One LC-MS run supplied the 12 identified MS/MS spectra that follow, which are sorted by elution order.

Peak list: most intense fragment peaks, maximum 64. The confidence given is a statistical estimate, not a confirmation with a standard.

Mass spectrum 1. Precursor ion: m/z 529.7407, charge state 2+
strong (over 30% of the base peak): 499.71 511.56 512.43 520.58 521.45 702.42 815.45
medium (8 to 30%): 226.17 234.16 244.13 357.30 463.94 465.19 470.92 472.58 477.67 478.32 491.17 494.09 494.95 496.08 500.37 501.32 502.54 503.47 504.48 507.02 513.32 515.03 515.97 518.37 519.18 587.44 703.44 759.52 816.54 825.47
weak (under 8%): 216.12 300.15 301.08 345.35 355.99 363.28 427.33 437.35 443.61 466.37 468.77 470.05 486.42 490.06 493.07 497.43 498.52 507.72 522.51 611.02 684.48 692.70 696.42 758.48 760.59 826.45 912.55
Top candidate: NEIDSHESK, secure, 99%
Cleavages seen: 7 of 8
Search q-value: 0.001
Measured neutral mass: 1057.467 Da
Residues whose order the peaks leave open: N1-E2
Annotation: b2-H2O (226.17), y2 (234.16), b2 (244.13), y3-H2O (345.35), b3 (357.30), y3 (363.28), y4 (500.37), parent-H2O^2 (520.58), y5 (587.44), y6-H2O (684.48), b6 (696.42), y6 (702.42), y6 13C (703.44), y7 (815.45), y7 13C (816.54), b7 (825.47), b7 13C (826.45), b8 (912.55)

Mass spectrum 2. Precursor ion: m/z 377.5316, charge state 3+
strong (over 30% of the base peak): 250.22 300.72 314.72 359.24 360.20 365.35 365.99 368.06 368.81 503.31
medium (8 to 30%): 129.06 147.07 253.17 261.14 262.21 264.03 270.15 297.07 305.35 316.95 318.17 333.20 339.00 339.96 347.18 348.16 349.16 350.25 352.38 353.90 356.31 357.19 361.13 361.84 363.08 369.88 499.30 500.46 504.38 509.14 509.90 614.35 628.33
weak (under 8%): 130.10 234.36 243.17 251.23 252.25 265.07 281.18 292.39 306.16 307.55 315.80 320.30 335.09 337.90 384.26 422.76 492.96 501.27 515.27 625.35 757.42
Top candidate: IANQNSELNK, probable, 90%
Cleavages seen: 5 of 9
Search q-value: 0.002
Measured neutral mass: 1129.573 Da
Residues whose order the peaks leave open: A2-S6
Annotation: y1-H2O (129.06), y1 (147.07), y4^2 (252.25), y2 (261.14), b3-H2O (281.18), b6^2 (314.72), y3-H2O (356.31), b9^2 (492.96), y4 (503.31), y4 13C (504.38), y9^2 (509.14), b6 (628.33), b7 (757.42)

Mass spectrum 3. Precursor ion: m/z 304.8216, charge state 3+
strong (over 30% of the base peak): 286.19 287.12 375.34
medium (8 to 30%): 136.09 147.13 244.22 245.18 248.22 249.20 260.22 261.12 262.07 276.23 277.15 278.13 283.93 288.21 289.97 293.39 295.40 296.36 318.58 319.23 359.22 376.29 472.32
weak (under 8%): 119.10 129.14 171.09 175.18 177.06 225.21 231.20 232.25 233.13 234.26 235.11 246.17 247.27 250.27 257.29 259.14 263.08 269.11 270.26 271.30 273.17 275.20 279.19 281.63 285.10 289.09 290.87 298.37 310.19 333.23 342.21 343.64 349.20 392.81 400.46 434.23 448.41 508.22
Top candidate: YIKDDMK, secure, 99%
Cleavages seen: 4 of 6
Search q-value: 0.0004
Measured neutral mass: 911.443 Da
Residues whose order the peaks leave open: D4-M6
Annotation: immonium Y (136.09), y1 (147.13), a2 (249.20), b2 (277.15), y5^2 or b5^2 (318.58), y6^2 (375.34), y4 (508.22)

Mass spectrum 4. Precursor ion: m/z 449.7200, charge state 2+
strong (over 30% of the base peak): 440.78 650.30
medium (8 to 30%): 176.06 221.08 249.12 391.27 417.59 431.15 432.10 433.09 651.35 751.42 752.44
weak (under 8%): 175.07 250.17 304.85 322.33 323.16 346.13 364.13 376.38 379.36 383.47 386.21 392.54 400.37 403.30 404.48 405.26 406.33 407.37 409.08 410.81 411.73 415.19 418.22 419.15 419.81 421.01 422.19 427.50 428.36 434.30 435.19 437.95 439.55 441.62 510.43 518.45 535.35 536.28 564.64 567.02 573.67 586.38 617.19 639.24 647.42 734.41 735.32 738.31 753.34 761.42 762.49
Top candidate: FTDQM[Oxidation]IK, secure, 99%
Cleavages seen: 4 of 6
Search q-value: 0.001
Measured neutral mass: 897.425 Da
Residues whose order the peaks leave open: Q4-M5, I6-K7
Annotation: a2 (221.08), b2 (249.12), b3-H2O (346.13), b3 (364.13), parent-H2O^2 (440.78), y4 (535.35), y4 13C (536.28), b5 (639.24), y5 (650.30), y5 13C (651.35), y6 (751.42)

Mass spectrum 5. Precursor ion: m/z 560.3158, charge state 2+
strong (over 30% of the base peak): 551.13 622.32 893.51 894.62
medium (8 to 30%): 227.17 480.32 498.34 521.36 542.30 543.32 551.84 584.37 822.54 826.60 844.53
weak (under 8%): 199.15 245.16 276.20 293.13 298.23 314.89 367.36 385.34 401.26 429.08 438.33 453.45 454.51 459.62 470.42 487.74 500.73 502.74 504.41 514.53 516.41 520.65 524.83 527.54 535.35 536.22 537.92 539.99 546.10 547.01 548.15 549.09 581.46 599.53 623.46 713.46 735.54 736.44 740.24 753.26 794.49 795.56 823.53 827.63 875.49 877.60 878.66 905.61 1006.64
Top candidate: IIASITSETGK, secure, 99%
Cleavages seen: 6 of 10
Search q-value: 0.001
Measured neutral mass: 1118.617 Da
Residues whose order the peaks leave open: S7-K11
Annotation: a2 (199.15), b2 (227.17), b3 (298.23), b4-H2O (367.36), b4 (385.34), a5 (470.42), b5-H2O (480.32), b5 (498.34), y5 (521.36), parent-H2O^2 (551.13), b6-H2O (581.46), b6 (599.53), y6 (622.32), y6 13C (623.46), y8 (822.54), y8 13C (823.53), y9-H2O (875.49), y9 (893.51), y9 13C (894.62), y10 (1006.64)

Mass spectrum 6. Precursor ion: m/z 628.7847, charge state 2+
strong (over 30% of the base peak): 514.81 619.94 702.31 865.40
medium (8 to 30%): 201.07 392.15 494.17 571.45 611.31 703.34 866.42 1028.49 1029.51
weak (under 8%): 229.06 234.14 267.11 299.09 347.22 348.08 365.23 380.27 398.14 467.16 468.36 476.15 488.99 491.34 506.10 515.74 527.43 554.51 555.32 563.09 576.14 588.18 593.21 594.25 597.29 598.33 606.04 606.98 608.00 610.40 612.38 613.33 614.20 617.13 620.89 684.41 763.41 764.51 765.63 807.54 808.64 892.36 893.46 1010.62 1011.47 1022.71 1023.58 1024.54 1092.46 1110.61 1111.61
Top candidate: DIYYAHEMSK, secure, 99%
Cleavages seen: 8 of 9
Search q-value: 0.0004
Measured neutral mass: 1255.555 Da
Residues whose order the peaks leave open: A5-H6
Annotation: a2 (201.07), b2 (229.06), y2 (234.14), y3-H2O (347.22), y3 (365.23), b3 (392.15), y4 (494.17), y8^2 (514.81), b4 (555.32), y9^2 (571.45), y5-NH3 (614.20), parent-H2O^2 (619.94), y6-H2O (684.41), y6 (702.31), y6 13C (703.34), b6 (763.41), y7 (865.40), y7 13C (866.42), b7 (892.36), b7 13C (893.46), b8 (1023.58), b8 13C (1024.54), y8 (1028.49), y8 13C (1029.51), b9-H2O (1092.46), b9 (1110.61), b9 13C (1111.61)

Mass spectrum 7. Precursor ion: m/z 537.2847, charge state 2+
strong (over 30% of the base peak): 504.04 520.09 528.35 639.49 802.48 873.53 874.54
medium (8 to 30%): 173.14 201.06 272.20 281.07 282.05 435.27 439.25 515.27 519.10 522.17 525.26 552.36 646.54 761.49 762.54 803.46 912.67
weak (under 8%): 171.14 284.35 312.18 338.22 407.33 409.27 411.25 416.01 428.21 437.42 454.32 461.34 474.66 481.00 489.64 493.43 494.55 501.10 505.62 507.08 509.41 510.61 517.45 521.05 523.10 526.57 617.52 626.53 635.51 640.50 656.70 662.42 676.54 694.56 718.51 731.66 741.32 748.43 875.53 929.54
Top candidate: SIAYSITYR, secure, 99%
Cleavages seen: 6 of 8
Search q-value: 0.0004
Measured neutral mass: 1072.555 Da
Residues whose order the peaks leave open: S1-I2, Y8-R9
Annotation: a2 (173.14), b2 (201.06), b3 (272.20), y2 (338.22), b4 (435.27), y3 (439.25), b5 (522.17), parent-H2O^2 (528.35), y4 (552.36), b6 (635.51), y5 (639.49), y5 13C (640.50), b7-H2O (718.51), y6 (802.48), y6 13C (803.46), y7 (873.53), y7 13C (874.54)

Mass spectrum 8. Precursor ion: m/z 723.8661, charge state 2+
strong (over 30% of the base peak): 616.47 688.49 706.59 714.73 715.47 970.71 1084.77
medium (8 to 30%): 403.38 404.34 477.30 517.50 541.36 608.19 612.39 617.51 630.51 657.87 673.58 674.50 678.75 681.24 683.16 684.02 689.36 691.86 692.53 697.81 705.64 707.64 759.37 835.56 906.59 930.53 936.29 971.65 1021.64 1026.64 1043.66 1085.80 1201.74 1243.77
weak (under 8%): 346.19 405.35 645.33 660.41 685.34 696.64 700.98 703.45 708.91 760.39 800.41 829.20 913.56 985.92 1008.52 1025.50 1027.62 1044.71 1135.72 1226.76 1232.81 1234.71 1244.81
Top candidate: TNM[Oxidation]NPNEIISLGK, secure, 99%
Cleavages seen: 9 of 12
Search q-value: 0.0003
Measured neutral mass: 1445.718 Da
Residues whose order the peaks leave open: P5-N6, S10-L11, G12-K13
Annotation: b3-NH3 (346.19), y4 (404.34), y4 13C (405.35), b4 (477.30), y5 (517.50), y11^2 (616.47), y6 (630.51), a6 (660.41), y12^2 (673.58), b6 (688.49), b6 13C (689.36), parent-H2O^2 (714.73), b7-NH3 (800.41), b8-NH3 (913.56), b8 (930.53), y9 (970.71), y9 13C (971.65), b9-H2O (1025.50), b9-NH3 (1026.64), b9-NH3 13C (1027.62), b9 (1043.66), b9 13C (1044.71), y10 (1084.77), y10 13C (1085.80), b11-NH3 (1226.76), b11 (1243.77), b11 13C (1244.81)

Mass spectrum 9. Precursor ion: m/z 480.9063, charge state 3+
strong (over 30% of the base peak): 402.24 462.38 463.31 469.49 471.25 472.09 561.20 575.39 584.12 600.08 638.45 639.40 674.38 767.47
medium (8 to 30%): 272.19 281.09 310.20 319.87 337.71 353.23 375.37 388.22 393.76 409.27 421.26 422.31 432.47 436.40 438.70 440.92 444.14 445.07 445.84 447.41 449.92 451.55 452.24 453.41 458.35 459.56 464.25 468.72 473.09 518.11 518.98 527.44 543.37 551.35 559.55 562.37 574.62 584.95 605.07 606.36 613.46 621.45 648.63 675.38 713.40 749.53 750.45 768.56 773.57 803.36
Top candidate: M[Oxidation]PSTQIESYLQK, probable, 90%
Cleavages seen: 6 of 11
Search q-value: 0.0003
Measured neutral mass: 1439.697 Da
Residues whose order the peaks leave open: M1-Q5, Q11-K12
Annotation: b6^2 (337.71), y3 (388.22), b7^2 (402.24), y7^2 (440.92), b8^2 (445.84), b9^2 (527.44), y4 (551.35), b5 (561.20), b5 13C (562.37), b10^2 (584.12), y5 (638.45), y5 13C (639.40), b6 (674.38), b6 13C (675.38), y6 (767.47), y6 13C (768.56), b7 (803.36)

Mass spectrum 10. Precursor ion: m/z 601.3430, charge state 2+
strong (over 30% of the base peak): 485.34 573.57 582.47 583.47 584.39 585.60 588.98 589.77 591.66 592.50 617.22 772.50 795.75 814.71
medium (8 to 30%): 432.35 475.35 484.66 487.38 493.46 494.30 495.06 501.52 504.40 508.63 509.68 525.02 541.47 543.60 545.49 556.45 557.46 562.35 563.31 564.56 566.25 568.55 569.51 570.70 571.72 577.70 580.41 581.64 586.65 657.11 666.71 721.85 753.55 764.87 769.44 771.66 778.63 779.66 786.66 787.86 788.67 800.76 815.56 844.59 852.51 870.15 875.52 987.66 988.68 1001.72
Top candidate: DVGGTGLGLAITK, secure, 98%
Cleavages seen: 4 of 12
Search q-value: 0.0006
Measured neutral mass: 1200.671 Da
Residues whose order the peaks leave open: D1-V2, G3-T5, G6-G8, A10-K13
Annotation: y4 (432.35), y5 (545.49), parent-H2O^2 (592.50), y8 (772.50), y11 (987.66)

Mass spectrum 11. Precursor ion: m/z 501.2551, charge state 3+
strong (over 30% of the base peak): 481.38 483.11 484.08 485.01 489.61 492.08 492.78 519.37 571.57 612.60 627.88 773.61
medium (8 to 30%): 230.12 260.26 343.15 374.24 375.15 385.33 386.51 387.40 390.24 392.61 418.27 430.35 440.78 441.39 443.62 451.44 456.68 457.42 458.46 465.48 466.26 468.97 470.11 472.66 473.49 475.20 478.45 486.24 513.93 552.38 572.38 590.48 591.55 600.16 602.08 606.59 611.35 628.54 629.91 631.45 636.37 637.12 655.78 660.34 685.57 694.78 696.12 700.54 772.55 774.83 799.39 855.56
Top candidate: NDIDEIVIATDAGR, secure, 99%
Cleavages seen: 6 of 13
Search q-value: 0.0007
Measured neutral mass: 1500.743 Da
Residues whose order the peaks leave open: N1-D2, D4-V7, D11-R14
Annotation: b2 (230.12), b3 (343.15), y4 (418.27), b8^2 (456.68), b9^2 (492.08), y5 (519.37), y6 (590.48), b7 (799.39)

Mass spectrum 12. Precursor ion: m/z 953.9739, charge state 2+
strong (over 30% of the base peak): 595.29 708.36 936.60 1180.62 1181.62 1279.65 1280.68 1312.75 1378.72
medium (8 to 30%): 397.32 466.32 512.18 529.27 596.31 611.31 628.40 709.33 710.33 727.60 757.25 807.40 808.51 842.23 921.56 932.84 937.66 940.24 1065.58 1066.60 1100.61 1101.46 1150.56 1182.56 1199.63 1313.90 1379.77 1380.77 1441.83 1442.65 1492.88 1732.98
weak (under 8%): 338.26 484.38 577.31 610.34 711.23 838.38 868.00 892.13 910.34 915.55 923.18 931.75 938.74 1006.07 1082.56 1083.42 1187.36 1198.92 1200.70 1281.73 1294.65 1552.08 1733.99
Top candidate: VDNSLVVDEEVIEQYR, secure, 99%
Cleavages seen: 11 of 15
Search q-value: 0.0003
Measured neutral mass: 1905.933 Da
Residues whose order the peaks leave open: V1-L5
Annotation: y2 (338.26), y3 (466.32), b5-NH3 (512.18), b5 (529.27), y4-H2O (577.31), y4 (595.29), y4 13C (596.31), b6-H2O (610.34), b6-NH3 (611.31), b6 (628.40), y5 (708.36), y5 13C (709.33), b7 (727.60), y6 (807.40), y7 (936.60), y7 13C (937.66), y8 (1065.58), y8 13C (1066.60), b10-H2O (1082.56), b10-NH3 (1083.42), b10 (1100.61), b10 13C (1101.46), y9 (1180.62), y9 13C (1181.62), b11 (1199.63), b11 13C (1200.70), y10 (1279.65), y10 13C (1280.68), b12-H2O (1294.65), b12 (1312.75), b12 13C (1313.90), y11 (1378.72), y11 13C (1379.77), b13 (1441.83), b15 (1732.98), b15 13C (1733.99)

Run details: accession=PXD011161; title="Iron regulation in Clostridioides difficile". Sample source (organism): Clostridioides difficile 050-P50-2011. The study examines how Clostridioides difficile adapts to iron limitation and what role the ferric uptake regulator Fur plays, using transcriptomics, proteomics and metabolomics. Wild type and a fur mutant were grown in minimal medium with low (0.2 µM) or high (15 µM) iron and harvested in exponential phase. Conditions of this sample: material: cells (cytoplasmic proteome); genotype: wild type; treatment: high iron; dose: 15 µM iron; time: exponential growth phase; medium: Clostridium difficile minimal medium (CDMM). The digestion used trypsin. Fragment spectra were generated by CID and measured on LTQ Orbitrap Elite. Fragment tolerance: 0.5 m/z.